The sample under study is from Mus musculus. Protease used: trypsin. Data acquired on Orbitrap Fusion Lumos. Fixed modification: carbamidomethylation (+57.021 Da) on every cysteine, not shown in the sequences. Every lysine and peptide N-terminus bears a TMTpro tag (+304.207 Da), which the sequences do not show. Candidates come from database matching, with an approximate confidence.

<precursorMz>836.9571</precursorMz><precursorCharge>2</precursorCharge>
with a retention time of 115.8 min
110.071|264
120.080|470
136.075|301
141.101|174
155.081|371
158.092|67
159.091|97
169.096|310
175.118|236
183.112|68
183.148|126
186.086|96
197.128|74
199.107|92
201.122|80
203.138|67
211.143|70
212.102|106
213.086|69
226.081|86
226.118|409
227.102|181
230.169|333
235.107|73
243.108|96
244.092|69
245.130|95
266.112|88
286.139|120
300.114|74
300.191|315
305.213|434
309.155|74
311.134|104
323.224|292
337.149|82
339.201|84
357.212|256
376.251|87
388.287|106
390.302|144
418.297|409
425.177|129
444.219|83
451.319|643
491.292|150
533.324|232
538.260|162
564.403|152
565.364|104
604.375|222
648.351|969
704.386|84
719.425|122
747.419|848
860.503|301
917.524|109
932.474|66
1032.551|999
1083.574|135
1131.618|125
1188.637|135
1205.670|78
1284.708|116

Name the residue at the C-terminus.
Leucine or isoleucine, i.e. L/I.

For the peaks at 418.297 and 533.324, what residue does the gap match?
Spacing 115.027 -> aspartate (D), residue mass 115.027.

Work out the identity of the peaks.
m/z 203.138: y2
m/z 300.191: y3
m/z 357.212: y4
m/z 418.297: b1
m/z 533.324: b2
m/z 648.351: b3
m/z 747.419: b4
m/z 860.503: b5
m/z 917.524: b6
m/z 1032.551: b7
m/z 1131.618: b8
m/z 1188.637: b9
m/z 339.201: y4-H2O
m/z 390.302: a1
m/z 719.425: a4
m/z 226.118: GPA internal
m/z 243.108: GQG internal
m/z 286.139: LGD internal
m/z 305.213: cleaved tag

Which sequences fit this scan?
LDDVLGDVGQGPAL
Estimated confidence: almost certain, 99%
Not ruled out: none in contention

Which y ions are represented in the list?
y2, y3 and y4.

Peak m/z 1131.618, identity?
The m/z 1131.618 peak is b8, meaning the first 8 residues (LDDVLGDV), charge 1+.